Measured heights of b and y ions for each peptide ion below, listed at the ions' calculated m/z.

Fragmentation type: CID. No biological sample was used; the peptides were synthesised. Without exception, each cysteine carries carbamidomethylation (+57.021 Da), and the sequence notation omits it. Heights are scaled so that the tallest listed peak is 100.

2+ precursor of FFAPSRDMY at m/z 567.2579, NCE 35
986.440:2 [y(8)]
952.435:17 [b(8)]
839.372:83 [y(7)]
821.394:5 [b(7)]
768.334:100 [y(6)]
706.367:2 [b(6)]
671.282:2 [y(5)]
584.250:1 [y(4)]
550.266:1 [b(5)]
493.724:2 [y(8) 2+]
476.721:15 [b(8) 2+]
463.234:1 [b(4)]
428.149:1 [y(3)]
420.189:27 [y(7) 2+]
411.201:1 [b(7) 2+]
384.671:8 [y(6) 2+]
366.181:46 [b(3)]
313.122:2 [y(2)]
295.144:61 [b(2)]
182.081:5 [y(1)]

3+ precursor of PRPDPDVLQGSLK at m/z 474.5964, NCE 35
956.541:2 [y(9)]
890.473:4 [b(8)]
859.488:2 [y(8)]
777.389:50 [b(7)]
744.461:14 [y(7)]
678.321:39 [b(6)]
645.393:83 [y(6)]
638.338:17 [b(12) 2+]
584.814:6 [y(11) 2+]
581.796:10 [b(11) 2+]
538.280:4 [b(10) 2+]
532.309:100 [y(5)]
509.769:66 [b(9) 2+]
466.241:22 [b(4)]
445.740:74 [b(8) 2+]
430.248:1 [y(8) 2+]
404.250:54 [y(4)]
389.198:75 [b(7) 2+]
372.734:20 [y(7) 2+]
351.214:1 [b(3)]
347.229:5 [y(3)]
339.664:48 [b(6) 2+]
323.200:34 [y(6) 2+]
266.658:5 [y(5) 2+]
260.197:3 [y(2)]
254.161:7 [b(2)]
233.624:6 [b(4) 2+]
174.118:1 [y(3) 2+]
147.113:3 [y(1)]

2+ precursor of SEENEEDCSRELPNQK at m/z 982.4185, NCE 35
1817.724:2 [b(15)]
1747.755:1 [y(14)]
1689.666:8 [b(14)]
1618.713:1 [y(13)]
1575.623:1 [b(13)]
1504.670:2 [y(12)]
1478.570:100 [b(12)]
1375.627:9 [y(11)]
1365.486:21 [b(11)]
1246.584:12 [y(10)]
1236.443:6 [b(10)]
1131.557:36 [y(9)]
1080.342:1 [b(9)]
993.310:1 [b(8)]
971.527:4 [y(8)]
938.903:2 [y(15) 2+]
909.366:7 [b(15) 2+]
884.495:5 [y(7)]
874.381:18 [y(14) 2+]
845.336:1 [b(14) 2+]
833.280:8 [b(7)]
809.860:17 [y(13) 2+]
788.315:1 [b(13) 2+]
752.838:3 [y(12) 2+]
739.789:1 [b(12) 2+]
728.394:3 [y(6)]
718.253:2 [b(6)]
688.317:3 [y(11) 2+]
683.247:2 [b(11) 2+]
623.796:1 [y(10) 2+]
618.725:1 [b(10) 2+]
599.351:9 [y(5)]
589.210:5 [b(5)]
566.282:3 [y(9) 2+]
486.267:35 [y(4)]
460.167:1 [b(4)]
389.214:2 [y(3)]
346.124:1 [b(3)]
275.171:1 [y(2)]

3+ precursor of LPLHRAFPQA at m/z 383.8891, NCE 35
939.516:1 [y(8)]
932.547:1 [b(8)]
835.494:1 [b(7)]
617.388:1 [b(5)]
533.272:1 [y(5)]
530.806:100 [b(9) 2+]
518.788:2 [y(9) 2+]
470.262:1 [y(8) 2+]
466.777:7 [b(8) 2+]
462.235:1 [y(4)]
418.250:23 [b(7) 2+]
413.720:1 [y(7) 2+]
345.190:21 [y(6) 2+]
344.716:21 [b(6) 2+]
324.228:1 [b(3)]
315.166:1 [y(3)]
309.198:1 [b(5) 2+]
231.147:1 [b(4) 2+]
218.114:1 [y(2)]
211.144:1 [b(2)]

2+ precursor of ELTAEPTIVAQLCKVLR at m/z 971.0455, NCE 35
1766.972:3 [b(16)]
1698.957:1 [y(15)]
1653.888:2 [b(15)]
1597.909:3 [y(14)]
1554.820:1 [b(14)]
1526.872:5 [y(13)]
1426.725:1 [b(13)]
1397.830:100 [y(12)]
1300.777:6 [y(11)]
1266.694:2 [b(12)]
1199.729:7 [y(10)]
1153.610:2 [b(11)]
1086.645:39 [y(9)]
1025.551:2 [b(10)]
987.577:36 [y(8)]
954.514:10 [b(9)]
916.540:18 [y(7)]
906.524:15 [y(16) 2+]
883.990:2 [b(16) 2+]
855.446:6 [b(8)]
849.982:28 [y(15) 2+]
827.448:3 [b(15) 2+]
799.458:11 [y(14) 2+]
788.481:11 [y(6)]
763.940:13 [y(13) 2+]
742.362:3 [b(7)]
699.419:78 [y(12) 2+]
675.397:12 [y(5)]
650.892:1 [y(11) 2+]
641.314:1 [b(6)]
600.368:4 [y(10) 2+]
544.261:8 [b(5)]
515.366:4 [y(4)]
494.292:1 [y(8) 2+]
415.219:2 [b(4)]
387.271:3 [y(3)]
344.182:1 [b(3)]
288.203:1 [y(2)]

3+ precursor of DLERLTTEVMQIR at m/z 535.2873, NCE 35
1316.651:1 [b(11)]
1188.593:1 [b(10)]
1090.593:1 [y(9)]
1057.552:15 [b(9)]
958.484:33 [b(8)]
876.461:8 [y(7)]
829.441:11 [b(7)]
775.413:11 [y(6)]
728.394:15 [b(6)]
715.371:11 [b(12) 2+]
688.372:60 [y(11) 2+]
658.829:12 [b(11) 2+]
646.370:32 [y(5)]
627.346:7 [b(5)]
623.850:6 [y(10) 2+]
594.800:34 [b(10) 2+]
547.302:100 [y(4)]
545.800:1 [y(9) 2+]
529.280:84 [b(9) 2+]
514.262:31 [b(4)]
489.258:13 [y(8) 2+]
479.746:36 [b(8) 2+]
438.734:13 [y(7) 2+]
416.262:49 [y(3)]
415.224:7 [b(7) 2+]
388.210:8 [y(6) 2+]
364.701:15 [b(6) 2+]
358.161:2 [b(3)]
323.689:21 [y(5) 2+]
314.177:3 [b(5) 2+]
288.203:14 [y(2)]
274.155:13 [y(4) 2+]
229.118:7 [b(2)]
175.119:6 [y(1)]

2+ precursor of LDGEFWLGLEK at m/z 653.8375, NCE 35
1193.584:12 [y(10)]
1160.562:6 [b(10)]
1078.557:59 [y(9)]
1031.520:9 [b(9)]
1021.535:6 [y(8)]
918.436:4 [b(8)]
892.493:100 [y(7)]
861.414:18 [b(7)]
748.330:16 [b(6)]
745.424:78 [y(6)]
562.251:13 [b(5)]
559.345:45 [y(5)]
539.782:6 [y(9) 2+]
511.271:1 [y(8) 2+]
446.750:65 [y(7) 2+]
446.261:65 [y(4)]
415.182:19 [b(4)]
389.239:7 [y(3)]
373.216:1 [y(6) 2+]
286.140:6 [b(3)]
280.176:1 [y(5) 2+]
276.155:10 [y(2)]
229.118:14 [b(2)]